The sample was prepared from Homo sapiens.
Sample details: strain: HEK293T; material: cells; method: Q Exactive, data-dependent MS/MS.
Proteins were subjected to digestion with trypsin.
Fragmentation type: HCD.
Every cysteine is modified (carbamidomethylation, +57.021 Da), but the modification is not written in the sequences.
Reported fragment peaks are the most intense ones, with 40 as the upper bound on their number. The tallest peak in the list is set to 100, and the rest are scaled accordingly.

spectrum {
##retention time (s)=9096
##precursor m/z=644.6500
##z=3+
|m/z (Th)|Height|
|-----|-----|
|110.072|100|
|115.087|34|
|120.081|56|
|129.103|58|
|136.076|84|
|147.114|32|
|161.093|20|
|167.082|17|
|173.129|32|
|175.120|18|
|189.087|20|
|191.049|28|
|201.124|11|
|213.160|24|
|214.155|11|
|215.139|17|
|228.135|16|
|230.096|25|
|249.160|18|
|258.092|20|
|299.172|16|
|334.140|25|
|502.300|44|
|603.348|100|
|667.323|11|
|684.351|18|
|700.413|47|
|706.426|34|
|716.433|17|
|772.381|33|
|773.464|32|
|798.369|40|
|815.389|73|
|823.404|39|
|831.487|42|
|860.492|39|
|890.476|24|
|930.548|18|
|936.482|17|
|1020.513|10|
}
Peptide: [Carbamyl]-KDIHFMPCSGLTGANLK
Certainty: 0.65
Competing matches: [Carbamyl]-KDIHFMPCSGLTGANIK (0.25)
Precursor neutral mass: 1930.928 Da
Peak annotations for the first candidate: y1 147.114, y5 502.300, y6 603.348, y7 716.433, y8 773.464, y9 860.492, y10 1020.513, y15(2+) 823.404, b5 684.351, b6 815.389, y1-H2O 129.103, b5-NH3 667.323, b6-NH3 798.369, LT internal 215.139, NL internal 228.135, PC-CO internal 230.096, PC internal 258.092, ANL internal 299.172, immonium H 110.072, immonium F 120.081